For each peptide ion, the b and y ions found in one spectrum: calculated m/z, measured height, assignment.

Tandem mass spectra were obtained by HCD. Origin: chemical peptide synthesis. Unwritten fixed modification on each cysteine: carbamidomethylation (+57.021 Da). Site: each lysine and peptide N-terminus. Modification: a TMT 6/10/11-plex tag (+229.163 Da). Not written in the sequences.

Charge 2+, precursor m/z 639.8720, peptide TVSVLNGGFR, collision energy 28
175.119:78 "y1"
331.218:100 "b1"
379.209:7 "y3"
430.286:73 "b2"
436.230:17 "y4"
517.318:33 "b3"
550.273:21 "y5"
616.387:56 "b4"
663.357:25 "y6"
729.471:44 "b5"
762.426:12 "y7"
843.514:24 "b6"
849.458:47 "y8"
900.535:9 "b7"
948.526:48 "y9"
957.557:27 "b8"
1104.625:26 "b9"

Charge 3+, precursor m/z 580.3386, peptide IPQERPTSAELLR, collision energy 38
175.119:94 "y1"
288.203:5 "y2"
343.254:87 "b1"
401.287:27 "y3"
427.258:30 "b5²⁺"
443.753:9 "y8²⁺"
521.804:23 "y9²⁺"
530.330:5 "y4"
568.366:20 "b3"
569.825:5 "b8²⁺"
586.325:2 "y10²⁺"
601.367:8 "y5"
605.343:16 "b9²⁺"
669.864:100 "b10²⁺"
688.399:18 "y6"
697.408:11 "b4"
698.881:89 "y12²⁺"
726.406:38 "b11²⁺"
782.948:15 "b12²⁺"
789.446:14 "y7"
886.499:62 "y8"
1338.721:3 "b10"

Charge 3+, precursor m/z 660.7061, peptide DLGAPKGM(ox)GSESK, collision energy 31
345.197:100 "b1"
463.308:50 "y2"
520.829:50 "b6²⁺"
586.340:100 "b4"
697.889:100 "y9²⁺"